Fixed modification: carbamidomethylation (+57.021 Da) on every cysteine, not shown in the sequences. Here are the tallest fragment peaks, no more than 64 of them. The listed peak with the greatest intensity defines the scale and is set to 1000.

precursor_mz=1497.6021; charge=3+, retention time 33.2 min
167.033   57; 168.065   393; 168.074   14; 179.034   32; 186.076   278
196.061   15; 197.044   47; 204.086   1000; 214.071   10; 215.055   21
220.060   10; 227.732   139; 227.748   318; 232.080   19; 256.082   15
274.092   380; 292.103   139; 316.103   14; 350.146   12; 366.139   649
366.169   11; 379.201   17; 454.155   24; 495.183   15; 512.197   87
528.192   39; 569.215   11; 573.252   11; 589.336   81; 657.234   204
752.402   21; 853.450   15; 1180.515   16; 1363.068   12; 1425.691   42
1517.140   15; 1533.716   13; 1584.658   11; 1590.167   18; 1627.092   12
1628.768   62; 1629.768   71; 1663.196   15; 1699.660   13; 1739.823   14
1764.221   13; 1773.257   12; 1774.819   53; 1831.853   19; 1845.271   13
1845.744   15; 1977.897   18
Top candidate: NESLETYPLTMK plus an N-glycan near 3065 Da; its composition is open, 90%
Measured neutral mass: 4489.784 Da
Fragment matches:
168.07 HexNAc-2H2O oxonium
186.08 HexNAc-H2O oxonium
204.09 HexNAc oxonium
274.09 NeuAc-H2O oxonium
292.10 NeuAc oxonium
366.14 HexHexNAc oxonium
379.20 y3
512.20 HexHexNAcFuc oxonium
528.19 Hex2HexNAc oxonium
573.25 b5
589.34 y5
657.23 HexHexNAcNeuAc oxonium
752.40 y6
853.45 y7
1425.69 Y0
1628.77 Y1
1629.77 Y1+i
1774.82 Y1+Fuc
1831.85 Y2
1977.90 Y2+Fuc

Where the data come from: The peptides result from digestion with trypsin. Fragmentation mode: HCD.